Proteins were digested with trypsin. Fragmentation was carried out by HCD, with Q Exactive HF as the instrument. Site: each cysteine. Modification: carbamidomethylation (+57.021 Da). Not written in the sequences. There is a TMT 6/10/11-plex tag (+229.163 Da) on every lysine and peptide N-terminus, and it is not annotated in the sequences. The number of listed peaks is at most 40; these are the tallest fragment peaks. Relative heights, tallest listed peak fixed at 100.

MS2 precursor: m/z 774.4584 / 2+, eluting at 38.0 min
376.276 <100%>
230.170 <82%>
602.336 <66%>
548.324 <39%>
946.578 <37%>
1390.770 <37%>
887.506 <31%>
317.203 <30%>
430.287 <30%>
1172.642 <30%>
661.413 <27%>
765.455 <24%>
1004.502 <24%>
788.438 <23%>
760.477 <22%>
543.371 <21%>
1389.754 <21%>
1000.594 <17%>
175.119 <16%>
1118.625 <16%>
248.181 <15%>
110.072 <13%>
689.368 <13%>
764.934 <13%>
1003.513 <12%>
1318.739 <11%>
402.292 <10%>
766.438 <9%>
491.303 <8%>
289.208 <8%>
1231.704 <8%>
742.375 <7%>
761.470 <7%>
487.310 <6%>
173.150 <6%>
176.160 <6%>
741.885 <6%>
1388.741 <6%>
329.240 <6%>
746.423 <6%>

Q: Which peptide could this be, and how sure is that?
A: SIGDSVVIGDK [confident]

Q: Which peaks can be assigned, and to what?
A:
cleaved tag: 230.170
a1: 289.208
b1: 317.203
y1: 376.276
a2: 402.292
b2: 430.287
b3: 487.310
y2: 491.303
y3: 548.324
b4: 602.336
y4: 661.413
b5: 689.368
y5: 760.477
precursor-H2O++: 765.455
b6: 788.438
b7: 887.506
y7: 946.578
b8: 1000.594
y9: 1118.625
b10: 1172.642
y10: 1231.704

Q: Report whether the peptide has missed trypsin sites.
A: No site was missed.